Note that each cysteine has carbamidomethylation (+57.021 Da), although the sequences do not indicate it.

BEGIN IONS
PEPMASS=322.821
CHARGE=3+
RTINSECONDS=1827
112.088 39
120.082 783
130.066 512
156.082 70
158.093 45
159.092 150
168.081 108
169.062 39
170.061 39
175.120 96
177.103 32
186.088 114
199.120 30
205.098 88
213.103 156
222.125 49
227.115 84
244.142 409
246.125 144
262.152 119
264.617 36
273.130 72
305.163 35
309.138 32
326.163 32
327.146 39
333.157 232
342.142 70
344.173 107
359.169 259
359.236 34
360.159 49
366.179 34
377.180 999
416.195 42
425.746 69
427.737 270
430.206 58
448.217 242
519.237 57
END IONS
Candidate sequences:
1. FGQWADSR, 0.99
Mods: none
Chemical formula: C43H59N13O13
Calculated monoisotopic mass: 965.4355 Da
Measured neutral mass: 965.441 Da
Residues the ladder does not order: F1-G2
Fragment assignments:
imm(R-NH3) 112.088
imm(F) 120.082
y1-NH3 158.093
imm(W) 159.092
y1 175.120
a2 177.103
int(GQ) 186.088
b2 205.098
y2-H2O 244.142
y2 262.152
a3 305.163
y5-NH3^2 309.138
b3 333.157
y3-H2O 359.169
y3 377.180
y4-H2O 430.206
y4 448.217
b4 519.237

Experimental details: The biological source of the sample is Homo sapiens. Digest: trypsin. Ions fragmented via HCD.